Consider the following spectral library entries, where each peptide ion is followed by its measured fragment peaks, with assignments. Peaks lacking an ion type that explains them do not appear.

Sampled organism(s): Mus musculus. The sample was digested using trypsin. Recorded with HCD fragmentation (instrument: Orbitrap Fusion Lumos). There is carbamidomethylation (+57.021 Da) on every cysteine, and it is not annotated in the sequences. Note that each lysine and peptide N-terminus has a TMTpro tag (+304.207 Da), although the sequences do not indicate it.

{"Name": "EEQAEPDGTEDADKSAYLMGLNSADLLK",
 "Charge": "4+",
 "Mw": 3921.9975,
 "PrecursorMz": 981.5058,
 "Mz": [136.075, 202.082, 213.087, 270.109, 302.154, 305.214, 434.258, 451.320, 563.301, 564.404, 677.489, 691.358, 762.394, 792.515, 863.547, 891.439, 950.591, 1064.625, 1097.523, 1103.520, 1106.026, 1141.547, 1234.728],
 "int": [11, 8, 8, 6, 7, 19, 13, 100, 11, 63, 19, 21, 27, 30, 8, 88, 8, 11, 5, 13, 10, 13, 6],
 "ann": ["immonium Y", "int NS", "int PD", "int PDG", "int LMG", "whole tag", "b1", "y1", "b2", "y2", "y3", "b3", "b4", "y4", "y5", "b5", "y6", "y7", "b15-NH3 2+", "b7", "b15 2+", "b16 2+", "y9"]}
ID confidence: 99%